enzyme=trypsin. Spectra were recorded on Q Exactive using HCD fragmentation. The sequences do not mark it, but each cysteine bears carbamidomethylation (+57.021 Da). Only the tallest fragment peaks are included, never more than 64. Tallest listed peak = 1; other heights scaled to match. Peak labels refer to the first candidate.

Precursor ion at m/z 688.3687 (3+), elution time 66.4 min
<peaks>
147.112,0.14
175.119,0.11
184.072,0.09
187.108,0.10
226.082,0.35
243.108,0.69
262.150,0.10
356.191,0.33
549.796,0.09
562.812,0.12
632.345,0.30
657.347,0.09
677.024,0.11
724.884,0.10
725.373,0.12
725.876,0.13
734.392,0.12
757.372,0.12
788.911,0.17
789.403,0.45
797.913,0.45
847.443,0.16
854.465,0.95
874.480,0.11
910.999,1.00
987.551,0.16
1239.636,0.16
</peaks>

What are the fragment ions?
175.119  y1
262.150  y2
632.345  y5
874.480  y6
987.551  y7
562.812  y8(2+)
1239.636  y9
797.913  y12(2+)
854.465  y13(2+)
910.999  y14(2+)
243.108  b2
356.191  b3
724.884  y11-H2O(2+)
725.373  y11-NH3(2+)
788.911  y12-H2O(2+)
789.403  y12-NH3(2+)
226.082  b2-NH3
725.876  y11-NH3(2+) 13C

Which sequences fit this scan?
{"NQLLQQVDHLK[GG]QEISR": "99%"}

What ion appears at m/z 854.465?
At m/z 854.465: y13(2+), corresponding to the last 13 residues (LQQVDHLKQEISR), charge 2+.